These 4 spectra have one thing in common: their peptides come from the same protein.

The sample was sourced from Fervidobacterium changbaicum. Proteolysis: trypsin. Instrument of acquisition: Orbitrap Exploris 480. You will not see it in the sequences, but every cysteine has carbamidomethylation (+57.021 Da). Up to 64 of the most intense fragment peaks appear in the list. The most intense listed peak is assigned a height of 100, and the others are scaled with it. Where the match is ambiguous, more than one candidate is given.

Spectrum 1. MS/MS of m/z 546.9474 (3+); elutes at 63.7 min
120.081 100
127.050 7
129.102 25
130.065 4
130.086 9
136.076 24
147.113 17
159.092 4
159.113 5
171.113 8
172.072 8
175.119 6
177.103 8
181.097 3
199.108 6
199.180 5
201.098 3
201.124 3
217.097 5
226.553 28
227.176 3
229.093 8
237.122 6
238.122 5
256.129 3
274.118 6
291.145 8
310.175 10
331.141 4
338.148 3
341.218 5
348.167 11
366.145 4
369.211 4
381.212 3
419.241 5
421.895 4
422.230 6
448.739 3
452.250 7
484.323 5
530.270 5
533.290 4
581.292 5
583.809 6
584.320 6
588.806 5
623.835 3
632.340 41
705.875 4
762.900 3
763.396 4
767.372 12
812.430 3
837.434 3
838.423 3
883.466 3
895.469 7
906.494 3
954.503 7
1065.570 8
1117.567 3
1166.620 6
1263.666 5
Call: GGGGFPTGLKWEAAYK
Estimated confidence: 99%
Fragment annotation: 147.113 is y1+; 310.175 is y2+; 381.212 is y3+; 452.250 is y4+; 581.292 is y5+; 767.372 is y6+; 895.469 is y7+; 1065.570 is y9+; 533.290 is y9++; 1166.620 is y10+; 583.809 is y10++; 1263.666 is y11+; 632.340 is y11++; 705.875 is y12++; 762.900 is y14++; 172.072 is b3+; 229.093 is b4+; 129.102 is y1-H2O+; 130.086 is y1-NH3+; 623.835 is y11-NH3++; 201.098 is a4+; 171.113 is int(GL); 181.097 is int(PT-H2O); 199.108 is int(PT); 256.129 is int(PTG); 369.211 is int(PTGL); 120.081 is immonium F; 136.076 is immonium Y; 159.092 is immonium W; 763.396 is y14++ 13C

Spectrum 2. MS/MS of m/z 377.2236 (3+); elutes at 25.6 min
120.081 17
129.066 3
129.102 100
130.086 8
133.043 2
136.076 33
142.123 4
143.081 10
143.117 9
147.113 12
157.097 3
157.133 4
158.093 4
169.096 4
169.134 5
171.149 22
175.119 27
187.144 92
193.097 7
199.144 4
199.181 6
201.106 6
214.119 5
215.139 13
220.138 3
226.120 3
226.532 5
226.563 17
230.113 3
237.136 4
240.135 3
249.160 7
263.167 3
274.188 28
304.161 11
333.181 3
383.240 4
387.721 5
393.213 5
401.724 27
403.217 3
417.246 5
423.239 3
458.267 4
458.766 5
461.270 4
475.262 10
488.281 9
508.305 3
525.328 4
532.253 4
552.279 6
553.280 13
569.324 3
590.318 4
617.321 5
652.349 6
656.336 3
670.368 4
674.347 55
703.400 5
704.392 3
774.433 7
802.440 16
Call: TLLKGEAIER
Estimated confidence: 99%
Fragment annotation: 175.119 is y1+; 304.161 is y2+; 417.246 is y3+; 488.281 is y4+; 617.321 is y5+; 674.347 is y6+; 802.440 is y7+; 401.724 is y7++; 458.267 is y8++; 215.139 is b2+; 158.093 is y1-NH3+; 656.336 is y6-H2O+; 393.213 is y7-NH3++; 187.144 is a2+; 458.766 is y8++ 13C

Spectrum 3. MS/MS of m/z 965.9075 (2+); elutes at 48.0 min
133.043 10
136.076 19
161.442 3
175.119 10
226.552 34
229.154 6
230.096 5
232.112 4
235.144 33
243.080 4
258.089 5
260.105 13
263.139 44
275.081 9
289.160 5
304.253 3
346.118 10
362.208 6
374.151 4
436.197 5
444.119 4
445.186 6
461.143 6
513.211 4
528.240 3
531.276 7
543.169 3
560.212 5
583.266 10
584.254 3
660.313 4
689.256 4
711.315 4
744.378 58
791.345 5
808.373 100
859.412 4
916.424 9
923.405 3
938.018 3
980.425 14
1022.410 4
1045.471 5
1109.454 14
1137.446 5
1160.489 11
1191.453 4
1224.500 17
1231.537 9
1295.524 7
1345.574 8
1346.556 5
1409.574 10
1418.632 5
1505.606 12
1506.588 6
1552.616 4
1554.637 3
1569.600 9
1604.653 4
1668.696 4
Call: YVVCNADEGDPGAFM[+15.9949]NR
Estimated confidence: 99%
Fragment annotation: 175.119 is y1+; 289.160 is y2+; 436.197 is y3+; 583.266 is y4+; 711.315 is y6+; 808.373 is y7+; 923.405 is y8+; 980.425 is y9+; 1109.454 is y10+; 1224.500 is y11+; 1295.524 is y12+; 1409.574 is y13+; 1569.600 is y14+; 1668.696 is y15+; 263.139 is b2+; 362.208 is b3+; 744.378 is y7-CH4SO+; 791.345 is y7-NH3+; 916.424 is y9-CH4SO+; 1045.471 is y10-CH4SO+; 1160.489 is y11-CH4SO+; 1231.537 is y12-CH4SO+; 1345.574 is y13-CH4SO+; 1505.606 is y14-CH4SO+; 235.144 is a2+; 232.112 is int(VC-CO); 260.105 is int(VC); 275.081 is int(CN); 346.118 is int(CNA); 374.151 is int(VCN); 445.186 is int(VCNA); 461.143 is int(CNAD); 133.043 is immonium C(cam); 136.076 is immonium Y

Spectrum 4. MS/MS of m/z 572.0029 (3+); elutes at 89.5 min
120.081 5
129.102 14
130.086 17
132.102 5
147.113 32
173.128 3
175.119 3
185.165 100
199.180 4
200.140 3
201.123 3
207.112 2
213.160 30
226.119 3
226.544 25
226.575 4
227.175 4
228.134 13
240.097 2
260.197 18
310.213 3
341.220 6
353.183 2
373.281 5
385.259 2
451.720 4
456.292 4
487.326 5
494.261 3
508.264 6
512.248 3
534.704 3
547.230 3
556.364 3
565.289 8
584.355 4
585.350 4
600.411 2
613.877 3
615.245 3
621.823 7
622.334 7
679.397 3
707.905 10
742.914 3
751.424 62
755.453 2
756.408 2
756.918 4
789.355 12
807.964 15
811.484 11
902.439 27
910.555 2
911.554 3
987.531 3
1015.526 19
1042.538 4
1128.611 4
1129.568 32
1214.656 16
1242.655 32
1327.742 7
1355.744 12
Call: VLSGMDRLEIINLIK
Estimated confidence: 99%
Fragment annotation: 147.113 is y1+; 260.197 is y2+; 373.281 is y3+; 487.326 is y4+; 600.411 is y5+; 556.364 is y9++; 613.877 is y10++; 679.397 is y11++; 707.905 is y12++; 751.424 is y13++; 807.964 is y14++; 213.160 is b2+; 129.102 is y1-H2O+; 130.086 is y1-NH3+; 742.914 is y13-NH3++; 185.165 is a2+; 173.128 is int(LS-CO); 199.180 is int(II-CO); 200.140 is int(IN-CO); 201.123 is int(LS); 227.175 is int(II); 228.134 is int(IN); 341.220 is int(IIN)

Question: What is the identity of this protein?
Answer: 4Fe-4S dicluster domain-containing protein (CBS1_01715, A0ABX5QUE9).

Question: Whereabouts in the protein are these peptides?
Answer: TLLKGEAIER (109-118), VLSGMDRLEIINLIK (173-187), GGGGFPTGLKWEAAYK (195-210), YVVCNADEGDPGAFMNR (217-233).

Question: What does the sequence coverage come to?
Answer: Of the 624 residues in the protein, the peptides cover 58, or 9%.